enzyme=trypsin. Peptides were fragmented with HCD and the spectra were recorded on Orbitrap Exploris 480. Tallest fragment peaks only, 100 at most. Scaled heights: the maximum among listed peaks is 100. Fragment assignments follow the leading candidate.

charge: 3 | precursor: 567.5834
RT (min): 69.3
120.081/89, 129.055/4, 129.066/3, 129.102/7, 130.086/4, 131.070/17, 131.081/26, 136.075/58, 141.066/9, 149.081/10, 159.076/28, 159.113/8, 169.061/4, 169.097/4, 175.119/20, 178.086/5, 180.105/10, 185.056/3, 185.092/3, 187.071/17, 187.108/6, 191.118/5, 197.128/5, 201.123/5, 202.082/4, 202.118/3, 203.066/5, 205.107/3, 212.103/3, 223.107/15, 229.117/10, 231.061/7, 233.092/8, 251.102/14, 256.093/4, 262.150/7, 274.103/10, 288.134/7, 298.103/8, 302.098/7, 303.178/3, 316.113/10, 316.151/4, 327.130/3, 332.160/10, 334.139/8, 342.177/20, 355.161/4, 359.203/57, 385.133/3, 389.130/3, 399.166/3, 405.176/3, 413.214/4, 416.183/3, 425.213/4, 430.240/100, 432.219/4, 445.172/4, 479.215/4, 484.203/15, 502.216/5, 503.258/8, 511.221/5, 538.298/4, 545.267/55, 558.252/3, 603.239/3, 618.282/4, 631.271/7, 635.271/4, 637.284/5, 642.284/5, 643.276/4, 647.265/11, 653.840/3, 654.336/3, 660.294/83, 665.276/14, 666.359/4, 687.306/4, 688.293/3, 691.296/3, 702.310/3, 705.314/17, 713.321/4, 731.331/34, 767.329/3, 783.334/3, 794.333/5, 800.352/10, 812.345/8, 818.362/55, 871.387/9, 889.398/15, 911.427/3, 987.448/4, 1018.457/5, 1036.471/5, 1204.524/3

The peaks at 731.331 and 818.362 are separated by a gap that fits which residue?
Gap 87.031: serine (S), residue mass 87.032.

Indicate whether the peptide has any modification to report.
No reportable modification.

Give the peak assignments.
120.08	imm(F)
131.08	int. AS-28
136.08	imm(Y)
141.07	int. AS-18
159.08	int. AS
159.11	int. SV-28
169.06	int. EG-18
169.10	int. AP
175.12	y1
180.11	y3(2+)
185.09	int. PS
187.07	int. EG
187.11	int. SV
201.12	int. VE-28
203.07	int. DD-28
223.11	a2
229.12	int. VE
231.06	int. DD
233.09	b2-18
251.10	b2
256.09	int. SAD-18
262.15	y2
274.10	int. SAD
298.10	int. EGE-18
302.10	int. ADD
316.11	int. EGE
316.15	int. SVE
332.16	b3-18
334.14	int. GEF
342.18	y3-17
359.20	y3
389.13	int. SADD
405.18	int. GEFA
413.21	y4-17
430.24	y4
479.22	b4
545.27	y5
637.28	a6
642.28	y6-18
647.27	b6-18
660.29	y6
665.28	b6
713.32	y7-18
731.33	y7
794.33	b7-18
800.35	y8-18
812.35	b7
818.36	y8
871.39	y9-18
889.40	y9
1018.46	y10-18
1036.47	y10
1204.52	y12-18

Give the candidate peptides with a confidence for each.
1. YSVEGEFASADDAPSR, 99%